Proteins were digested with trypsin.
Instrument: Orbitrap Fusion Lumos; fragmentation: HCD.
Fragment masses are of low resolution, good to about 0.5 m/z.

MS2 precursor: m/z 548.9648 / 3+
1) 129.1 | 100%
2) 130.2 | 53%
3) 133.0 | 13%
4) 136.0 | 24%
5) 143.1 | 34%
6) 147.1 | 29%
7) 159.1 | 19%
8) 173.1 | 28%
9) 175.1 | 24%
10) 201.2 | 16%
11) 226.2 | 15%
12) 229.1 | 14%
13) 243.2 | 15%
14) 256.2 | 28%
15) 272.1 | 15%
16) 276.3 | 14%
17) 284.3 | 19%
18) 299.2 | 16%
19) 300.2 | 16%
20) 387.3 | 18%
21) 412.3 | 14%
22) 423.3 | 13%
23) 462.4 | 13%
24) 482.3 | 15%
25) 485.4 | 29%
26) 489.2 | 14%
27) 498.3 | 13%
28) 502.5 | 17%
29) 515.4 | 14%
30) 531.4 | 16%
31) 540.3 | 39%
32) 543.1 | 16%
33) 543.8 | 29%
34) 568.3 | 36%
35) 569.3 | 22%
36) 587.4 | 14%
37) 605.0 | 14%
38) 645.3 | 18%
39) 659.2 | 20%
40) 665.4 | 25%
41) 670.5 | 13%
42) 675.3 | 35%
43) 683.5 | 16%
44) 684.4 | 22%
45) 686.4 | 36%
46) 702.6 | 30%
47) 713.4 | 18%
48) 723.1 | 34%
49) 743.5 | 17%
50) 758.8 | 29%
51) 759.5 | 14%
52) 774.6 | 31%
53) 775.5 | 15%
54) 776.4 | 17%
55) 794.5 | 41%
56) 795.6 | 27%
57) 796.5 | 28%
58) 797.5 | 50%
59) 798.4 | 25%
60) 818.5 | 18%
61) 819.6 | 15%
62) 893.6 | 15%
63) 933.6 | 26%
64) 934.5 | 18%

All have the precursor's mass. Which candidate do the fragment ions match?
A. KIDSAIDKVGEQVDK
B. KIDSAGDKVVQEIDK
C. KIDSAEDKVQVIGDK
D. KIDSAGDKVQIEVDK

A = KIDSAIDKVGEQVDK. Tally of matched b and y ions: 11 for A, 5 for B, 8 for C and 5 for D.

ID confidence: 99%
Explained peaks: y1-H2O (129.1) | y6 (675.3) | y7 (774.6) | y13++ (702.6) | y1 (147.1) | y14++ (758.8) | b7 (743.5) | precursor-H2O+++ (543.1) | y7 isotope (775.5) | y4 (489.2) | b5 (515.4) | b5-NH3 (498.3)